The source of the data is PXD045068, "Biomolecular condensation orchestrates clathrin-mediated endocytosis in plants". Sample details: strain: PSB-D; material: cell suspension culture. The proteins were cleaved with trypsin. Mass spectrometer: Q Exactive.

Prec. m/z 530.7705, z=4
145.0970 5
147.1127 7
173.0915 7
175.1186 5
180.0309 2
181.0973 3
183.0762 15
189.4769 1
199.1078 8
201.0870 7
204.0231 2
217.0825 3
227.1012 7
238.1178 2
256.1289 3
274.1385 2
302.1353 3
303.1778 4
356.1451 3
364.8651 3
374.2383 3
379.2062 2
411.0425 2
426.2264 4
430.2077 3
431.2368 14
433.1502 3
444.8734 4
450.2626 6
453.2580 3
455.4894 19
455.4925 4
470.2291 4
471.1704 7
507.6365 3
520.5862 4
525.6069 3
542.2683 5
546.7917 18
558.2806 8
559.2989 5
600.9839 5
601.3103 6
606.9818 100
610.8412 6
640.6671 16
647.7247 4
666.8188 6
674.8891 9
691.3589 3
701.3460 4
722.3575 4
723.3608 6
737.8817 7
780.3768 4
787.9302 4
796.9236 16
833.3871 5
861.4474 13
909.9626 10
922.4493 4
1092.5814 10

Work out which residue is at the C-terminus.
Lysine, written K.

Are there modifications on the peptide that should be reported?
Yes, namely acetylation on the N-terminus.

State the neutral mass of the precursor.
That works out to 2119.053 Da: (m/z − 1.00728) × 4.

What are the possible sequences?
[Acetyl]-SATPEEDKKPDQGAHINLK
ID confidence: high, 99%

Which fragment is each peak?
147.1127 -> y1, 173.0915 -> a2, 181.0973 -> internal TP-18, 183.0762 -> b2-18, 199.1078 -> internal TP, 201.0870 -> b2, 227.1012 -> internal PE, 274.1385 -> a3, 302.1353 -> b3, 356.1451 -> internal PEE, 364.8651 -> y10^3+, 374.2383 -> y3, 379.2062 -> internal GAHI, 450.2626 -> y12^3+, 455.4894 -> y16^4+, 471.1704 -> internal PEED, 546.7917 -> y10^2+, 606.9818 -> y16^3+, 610.8412 -> y11^2+, 640.6671 -> y17^3+, 674.8891 -> y12^2+, 796.9236 -> y14^2+, 861.4474 -> y15^2+, 909.9626 -> y16^2+, 1092.5814 -> y10